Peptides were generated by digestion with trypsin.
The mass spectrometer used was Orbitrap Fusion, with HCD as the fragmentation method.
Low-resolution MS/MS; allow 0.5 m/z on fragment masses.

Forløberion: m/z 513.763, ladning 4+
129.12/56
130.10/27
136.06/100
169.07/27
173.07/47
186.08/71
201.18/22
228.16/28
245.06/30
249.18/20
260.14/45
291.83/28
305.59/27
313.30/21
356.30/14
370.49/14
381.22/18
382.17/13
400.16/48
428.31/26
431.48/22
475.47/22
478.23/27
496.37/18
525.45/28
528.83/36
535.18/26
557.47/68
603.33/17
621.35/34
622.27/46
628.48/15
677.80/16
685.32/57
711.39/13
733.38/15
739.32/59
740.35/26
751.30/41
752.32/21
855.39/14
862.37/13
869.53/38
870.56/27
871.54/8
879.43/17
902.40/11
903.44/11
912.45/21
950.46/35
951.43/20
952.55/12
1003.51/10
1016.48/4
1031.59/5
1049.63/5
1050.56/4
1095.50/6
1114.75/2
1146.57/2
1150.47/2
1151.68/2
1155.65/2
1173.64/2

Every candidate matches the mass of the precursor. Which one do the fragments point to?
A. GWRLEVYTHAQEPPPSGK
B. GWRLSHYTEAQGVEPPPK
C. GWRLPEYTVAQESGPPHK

C fits best.

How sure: almost certain
Peak assignments:
- Imm-Y, 136.06
- b6, 739.32
- y1-H2O, 129.12
- b3, 400.16
- y6, 622.27
- y7, 751.30
- y9, 950.46
- y10^2+, 525.45
- b5^2+, 305.59
- y4, 478.23
- b6 13C, 740.35
- y5, 535.18
- y7 13C, 752.32
- y9 13C, 951.43
- y3, 381.22
- y8, 879.43
- y7-H2O, 733.38
- b6^2+, 370.49
- y8-NH3, 862.37
- a6, 711.39
- b7, 902.40
- b8, 1003.51
- y10, 1049.63
- y10-H2O, 1031.59
- y10 13C, 1050.56
- b10, 1173.64
- y11, 1150.47
- b10-H2O, 1155.65